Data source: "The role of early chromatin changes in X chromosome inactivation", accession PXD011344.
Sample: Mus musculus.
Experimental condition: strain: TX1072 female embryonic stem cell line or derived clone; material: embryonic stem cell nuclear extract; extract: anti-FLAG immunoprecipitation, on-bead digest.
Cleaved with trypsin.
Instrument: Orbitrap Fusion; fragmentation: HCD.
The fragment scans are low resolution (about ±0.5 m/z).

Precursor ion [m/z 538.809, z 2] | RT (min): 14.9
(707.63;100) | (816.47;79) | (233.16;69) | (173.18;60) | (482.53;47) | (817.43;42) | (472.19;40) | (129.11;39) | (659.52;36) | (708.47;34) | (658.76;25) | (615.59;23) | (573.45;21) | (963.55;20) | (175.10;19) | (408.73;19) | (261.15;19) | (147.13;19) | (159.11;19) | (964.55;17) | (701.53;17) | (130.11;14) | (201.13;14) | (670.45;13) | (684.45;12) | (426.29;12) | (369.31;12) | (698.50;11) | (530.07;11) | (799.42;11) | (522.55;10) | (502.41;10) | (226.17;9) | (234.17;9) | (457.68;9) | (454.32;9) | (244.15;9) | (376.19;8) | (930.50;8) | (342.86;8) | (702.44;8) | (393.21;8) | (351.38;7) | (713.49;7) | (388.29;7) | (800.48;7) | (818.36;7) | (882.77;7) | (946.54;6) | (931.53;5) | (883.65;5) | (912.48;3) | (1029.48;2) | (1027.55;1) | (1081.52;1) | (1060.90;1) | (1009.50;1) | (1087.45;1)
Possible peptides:
  LFDQANKLK (0.99)
Mods: none
Theoretical neutral mass: 1075.6026 Da
Matched intensity: 43%
Source protein: Tight junction protein 2 (Tjp2, Q9Z0U1)
Protein positions: 821-829
Measured neutral mass: 1075.603 Da
Peak identities: 129.11 is y1-18, 147.13 is y1, 233.16 is a2, 244.15 is b2-17, 261.15 is b2, 351.38 is y6^2, 376.19 is b3, 388.29 is y3, 408.73 is y7^2, 482.53 is y8^2, 502.41 is y4, 530.07 is precursor-18^2, 573.45 is y5, 684.45 is y6-17, 701.53 is y6, 702.44 is y6+i, 799.42 is b7-18 or y7-17, 816.47 is y7, 912.48 is b8-18, 930.50 is b8, 931.53 is b8+i, 946.54 is y8-17, 963.55 is y8